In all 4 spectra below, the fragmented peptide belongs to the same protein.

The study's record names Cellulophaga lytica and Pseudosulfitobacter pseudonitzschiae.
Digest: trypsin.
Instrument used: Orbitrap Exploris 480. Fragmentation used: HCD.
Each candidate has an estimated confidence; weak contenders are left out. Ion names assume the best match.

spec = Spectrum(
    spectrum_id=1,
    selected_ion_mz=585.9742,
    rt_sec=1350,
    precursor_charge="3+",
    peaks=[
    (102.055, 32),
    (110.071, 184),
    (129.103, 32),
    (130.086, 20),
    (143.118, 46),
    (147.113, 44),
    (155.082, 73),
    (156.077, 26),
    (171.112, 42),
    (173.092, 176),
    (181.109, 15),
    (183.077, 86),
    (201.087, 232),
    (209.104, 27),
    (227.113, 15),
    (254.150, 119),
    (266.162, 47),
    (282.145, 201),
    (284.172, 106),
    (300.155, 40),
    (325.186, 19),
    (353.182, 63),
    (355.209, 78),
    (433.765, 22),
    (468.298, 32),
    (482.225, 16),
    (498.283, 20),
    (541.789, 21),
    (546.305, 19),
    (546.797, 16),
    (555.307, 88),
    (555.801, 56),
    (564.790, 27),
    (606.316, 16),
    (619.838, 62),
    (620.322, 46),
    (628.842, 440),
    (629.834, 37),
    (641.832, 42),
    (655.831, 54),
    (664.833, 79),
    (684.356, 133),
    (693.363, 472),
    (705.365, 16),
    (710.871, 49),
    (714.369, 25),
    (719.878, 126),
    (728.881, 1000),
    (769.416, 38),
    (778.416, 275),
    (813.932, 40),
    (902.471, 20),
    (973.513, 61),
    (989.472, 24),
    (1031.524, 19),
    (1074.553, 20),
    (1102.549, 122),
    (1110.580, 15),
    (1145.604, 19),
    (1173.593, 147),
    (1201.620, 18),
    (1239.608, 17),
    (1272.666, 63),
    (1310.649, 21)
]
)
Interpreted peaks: y1 +K (147.113) | y2 +H (284.172) | y3 +A (355.209) | y4 +I (468.298) | y7++ +REI (433.765) | y8++ +E (498.283) | y9++ +N (555.307) | y10++ +F (628.842) | y11++ +E (693.363) | y12++ +A (728.881) | y13++ +V (778.416) | y14++ +A (813.932) | b2 +EA (201.087) | b3 +V (300.155) | y1-H2O (129.103) | y1-NH3 (130.086) | y2-H2O (266.162) | y9-H2O++ (546.305) | y9-NH3++ (546.797) | y10-H2O++ (619.838) | y10-NH3++ (620.322) | y11-H2O++ (684.356) | y12-H2O++ (719.878) | y13-H2O++ (769.416) | b2-H2O (183.077) | b3-H2O (282.145) | b4-H2O (353.182) | b5-H2O (482.225) | a1 (102.055) | a2 (173.092) | int AV-CO (143.118) | int AV (171.112) | int AH-CO (181.109) | int AH (209.104) | Imm-H (110.071)
Candidate: EAVAEFNEREIIAHK
Probability: 99%

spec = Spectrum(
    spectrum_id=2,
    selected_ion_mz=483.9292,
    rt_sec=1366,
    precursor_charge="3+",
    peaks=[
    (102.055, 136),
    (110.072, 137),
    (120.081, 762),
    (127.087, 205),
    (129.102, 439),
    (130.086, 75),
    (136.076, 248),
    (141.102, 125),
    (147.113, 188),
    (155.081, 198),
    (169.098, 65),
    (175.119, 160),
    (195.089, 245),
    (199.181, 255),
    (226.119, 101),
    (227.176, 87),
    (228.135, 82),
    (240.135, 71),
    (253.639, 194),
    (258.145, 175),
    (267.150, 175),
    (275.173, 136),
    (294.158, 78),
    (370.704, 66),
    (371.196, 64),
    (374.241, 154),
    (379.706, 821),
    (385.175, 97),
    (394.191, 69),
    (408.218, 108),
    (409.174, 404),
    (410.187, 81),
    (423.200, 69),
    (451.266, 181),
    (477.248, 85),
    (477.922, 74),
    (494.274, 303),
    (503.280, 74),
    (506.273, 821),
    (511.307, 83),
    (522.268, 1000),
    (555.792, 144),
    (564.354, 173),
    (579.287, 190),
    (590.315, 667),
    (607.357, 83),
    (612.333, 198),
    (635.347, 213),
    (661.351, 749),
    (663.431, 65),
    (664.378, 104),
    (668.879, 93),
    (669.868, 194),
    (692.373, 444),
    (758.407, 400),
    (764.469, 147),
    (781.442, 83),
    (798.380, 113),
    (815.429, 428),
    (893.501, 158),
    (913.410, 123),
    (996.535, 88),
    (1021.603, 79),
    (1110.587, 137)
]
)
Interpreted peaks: y1 +K (147.113) | y2 +Q (275.173) | y3 +V (374.241) | y4 +E (503.280) | y5 +S (590.315) | y6 +A (661.351) | y7 +P (758.407) | y7++ (379.706) | y8 +G (815.429) | y8++ (408.218) | b2 +GH (195.089) | b3 +V (294.158) | b5 +DL (522.268) | b6 +L (635.347) | b7 +G (692.373) | y1-H2O (129.102) | y1-NH3 (130.086) | y2-NH3 (258.145) | y7-H2O++ (370.704) | y7-NH3++ (371.196) | a5 (494.274) | a6 (607.357) | a7 (664.378) | precursor-H2O+++ (477.922) | int GP-CO (127.087) | int PA-CO (141.102) | int GP (155.081) | int PA (169.098) | int LL-CO (199.181) | int GPA (226.119) | int LL (227.176) | int VQ (228.135) | int PASE (385.175) | Imm-E (102.055) | Imm-H (110.072)
Candidate: GHVDLLGPASEVQK
Probability: 99%
Likely also present: ISTEKETVIYIR/3 at m/z 484.61, with y1 (175.119) | y3 (451.266) | y4 (564.354) | y6 (764.469) | y8 (1021.603)

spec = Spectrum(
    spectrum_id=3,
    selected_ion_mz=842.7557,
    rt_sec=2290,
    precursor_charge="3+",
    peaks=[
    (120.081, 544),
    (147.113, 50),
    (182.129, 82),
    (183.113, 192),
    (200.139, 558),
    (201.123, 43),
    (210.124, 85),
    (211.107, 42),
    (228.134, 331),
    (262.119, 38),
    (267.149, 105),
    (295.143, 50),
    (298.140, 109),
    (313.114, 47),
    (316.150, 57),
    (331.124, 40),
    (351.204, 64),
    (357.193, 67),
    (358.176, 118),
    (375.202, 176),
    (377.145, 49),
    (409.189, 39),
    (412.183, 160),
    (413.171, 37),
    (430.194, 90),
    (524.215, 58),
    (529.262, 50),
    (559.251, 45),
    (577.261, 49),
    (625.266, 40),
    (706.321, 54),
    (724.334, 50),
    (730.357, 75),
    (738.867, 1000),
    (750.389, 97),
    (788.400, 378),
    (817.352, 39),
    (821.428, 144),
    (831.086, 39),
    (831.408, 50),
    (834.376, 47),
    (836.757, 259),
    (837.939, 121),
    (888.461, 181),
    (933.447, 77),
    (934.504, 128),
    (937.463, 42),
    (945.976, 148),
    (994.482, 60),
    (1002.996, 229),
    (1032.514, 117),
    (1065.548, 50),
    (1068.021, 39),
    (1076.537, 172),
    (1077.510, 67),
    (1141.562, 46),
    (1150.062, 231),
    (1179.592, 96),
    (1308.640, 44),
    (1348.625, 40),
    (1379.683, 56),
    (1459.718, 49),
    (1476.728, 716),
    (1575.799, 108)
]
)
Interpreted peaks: y1 +K (147.113) | y3 +GF (351.204) | y7 (750.389) | y8 +A (821.428) | y9 +L (934.504) | y10 +M (1065.548) | y11 +N (1179.592) | y12 +E (1308.640) | y13 +A (1379.683) | y14 +P (1476.728) | y14++ (738.867) | y15 +V (1575.799) | y15++ (788.400) | y16++ +V (837.939) | y17++ +T (888.461) | y18++ +D (945.976) | y19++ +N (1002.996) | y20++ +F (1076.537) | y21++ +F (1150.062) | b2 +QV (228.134) | b3 +F (375.202) | y14-NH3++ (730.357) | y18-NH3++ (937.463) | y19-NH3++ (994.482) | y20-NH3++ (1068.021) | y21-NH3++ (1141.562) | b2-H2O (210.124) | b2-NH3 (211.107) | b3-H2O (357.193) | b3-NH3 (358.176) | b7-H2O (834.376) | b8-H2O (933.447) | b9-H2O (1032.514) | a2 (200.139) | precursor-H2O+++ (836.757) | int TV-H2O (183.113) | int TV (201.123) | int FN (262.119) | int FF-CO (267.149) | int FF (295.143) | int PAE (298.140) | int NDT-H2O (313.114) | int DTV (316.150) | int NDT (331.124) | int FND (377.145) | int FFN (409.189) | int PAEN (412.183) | int NDTV (430.194) | int FFND (524.215) | Imm-F (120.081)
Candidate: QVFFNDTVVPAENMLAGRGEGFK
Probability: 99%

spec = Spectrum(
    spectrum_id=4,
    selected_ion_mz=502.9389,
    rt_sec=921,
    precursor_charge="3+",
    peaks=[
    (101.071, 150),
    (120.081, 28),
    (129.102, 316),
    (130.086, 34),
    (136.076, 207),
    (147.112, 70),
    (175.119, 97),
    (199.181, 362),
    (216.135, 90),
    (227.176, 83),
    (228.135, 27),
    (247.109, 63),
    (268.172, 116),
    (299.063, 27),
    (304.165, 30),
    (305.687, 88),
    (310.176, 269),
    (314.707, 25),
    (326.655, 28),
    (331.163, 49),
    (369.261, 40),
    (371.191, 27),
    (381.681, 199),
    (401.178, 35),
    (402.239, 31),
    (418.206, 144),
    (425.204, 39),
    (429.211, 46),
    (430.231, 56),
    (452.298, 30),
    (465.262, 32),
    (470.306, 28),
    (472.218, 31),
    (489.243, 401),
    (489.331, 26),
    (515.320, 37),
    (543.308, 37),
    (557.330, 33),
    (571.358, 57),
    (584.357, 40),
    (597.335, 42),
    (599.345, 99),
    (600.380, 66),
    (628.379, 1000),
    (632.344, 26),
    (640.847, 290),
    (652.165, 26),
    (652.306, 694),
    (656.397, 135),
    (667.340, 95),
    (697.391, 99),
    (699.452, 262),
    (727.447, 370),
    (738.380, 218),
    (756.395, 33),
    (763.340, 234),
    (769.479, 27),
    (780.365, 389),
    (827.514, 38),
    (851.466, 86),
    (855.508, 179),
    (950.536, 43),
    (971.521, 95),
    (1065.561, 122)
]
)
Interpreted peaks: y1 +R (175.119) | y2 +E (304.165) | y3 +N (418.206) | y4 +A (489.243) | y5 +Y (652.306) | y5++ (326.655) | y6 +Q (780.365) | b3 +RIV (369.261) | b4 +T (470.306) | b5 +T (571.358) | b6 +G (628.379) | b7 +V (727.447) | b8 +Q (855.508) | y3-NH3 (401.178) | y4-NH3 (472.218) | y6-NH3 (763.340) | y6-H2O++ (381.681) | y12-NH3++ (667.340) | b4-H2O (452.298) | b6-H2O++ (305.687) | a6 (600.380) | a7 (699.452) | a8 (827.514) | int VQ (228.135) | Imm-Q (101.071) | Imm-Y (136.076)
Candidate: RIVTTGVQYANER
Probability: 99%
Likely also present: LISKDVIANKDYK/3 at m/z 502.96, with y1 (147.112) | b2 (227.176) | y2 (310.176) | y3 (425.204) | b5 (557.330) | b6 (656.397) | y6 (738.380) | b7 (769.479) | y7 (851.466) | y8 (950.536) | y9 (1065.561)

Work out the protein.
Butyryl-CoA dehydrogenase (Celly_2543, F0RIL6, Cellulophaga lytica).

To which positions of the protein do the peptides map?
EAVAEFNEREIIAHK (39-53), QVFFNDTVVPAENMLAGRGEGFK (239-261), RIVTTGVQYANER (284-296), GHVDLLGPASEVQK (431-444).

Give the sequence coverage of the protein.
covered=65; length=602 residues; coverage=11%